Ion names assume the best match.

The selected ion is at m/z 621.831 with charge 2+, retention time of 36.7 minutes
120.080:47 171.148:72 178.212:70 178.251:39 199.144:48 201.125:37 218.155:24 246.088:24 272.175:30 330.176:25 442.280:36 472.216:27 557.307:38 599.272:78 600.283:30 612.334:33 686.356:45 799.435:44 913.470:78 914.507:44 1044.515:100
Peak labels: a2 171.15; b2 199.14; y2 272.18; y4 442.28; b5 557.31; b6 686.36; y7 799.44; y8 913.47; y9 1044.52
ID: VVMNLEDVAPR
Posterior probability: 99%
PTMs: none
Theoretical neutral mass: 1241.6438 Da
Matched intensity: 51%
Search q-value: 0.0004

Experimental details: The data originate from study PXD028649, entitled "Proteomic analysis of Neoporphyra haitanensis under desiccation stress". Biological source: Pyropia haitanensis. Sample conditions: material: thalli; treatment: desiccation to 5% relative water content. The proteins were cleaved with trypsin. The instrument in this experiment was Orbitrap Fusion Lumos; ions were fragmented by HCD.